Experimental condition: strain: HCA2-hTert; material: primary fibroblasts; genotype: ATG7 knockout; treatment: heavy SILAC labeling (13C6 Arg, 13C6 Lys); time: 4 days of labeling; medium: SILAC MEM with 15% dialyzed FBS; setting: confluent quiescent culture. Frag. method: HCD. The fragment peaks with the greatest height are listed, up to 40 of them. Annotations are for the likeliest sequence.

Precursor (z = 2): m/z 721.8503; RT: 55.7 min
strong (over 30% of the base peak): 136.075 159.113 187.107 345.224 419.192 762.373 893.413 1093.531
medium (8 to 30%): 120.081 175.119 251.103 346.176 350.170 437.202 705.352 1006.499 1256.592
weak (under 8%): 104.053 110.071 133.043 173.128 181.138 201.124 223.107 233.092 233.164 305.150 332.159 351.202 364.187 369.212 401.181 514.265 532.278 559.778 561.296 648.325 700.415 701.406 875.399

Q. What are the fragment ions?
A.
- 175.119: y1 +R
- 345.224: y3 +GL
- 561.296: y5 +TD
- 648.325: y6 +S
- 705.352: y7 +G
- 762.373: y8 +G
- 893.413: y9 +M
- 1006.499: y10 +I
- 1093.531: y11 +S
- 1256.592: y12 +Y
- 187.107: b2 +SV
- 350.170: b3 +Y
- 437.202: b4 +S
- 875.399: y9-H2O
- 332.159: b3-H2O
- 419.192: b4-H2O
- 532.278: b5-H2O
- 159.113: a2
- 173.128: internal SI-CO
- 201.124: internal SI
- 223.107: internal YS-CO
- 233.092: internal YS-H2O
- 251.103: internal YS
- 346.176: internal YSI-H2O
- 364.187: internal YSI
- 104.053: imm M
- 136.075: imm Y

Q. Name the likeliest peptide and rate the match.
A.
#1 SVYSIMGGSTDGLR, 99%

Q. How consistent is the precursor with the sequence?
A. The m/z calculates to 721.8508, so the error is -0.7 ppm.

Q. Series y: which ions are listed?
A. y1, y3, y5, y6, y7, y8, y9, y10, y11 and y12.

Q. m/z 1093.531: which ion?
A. You are looking at y11 at m/z 1093.531, which corresponds to the last 11 residues (SIMGGSTDGLR), charge 1+.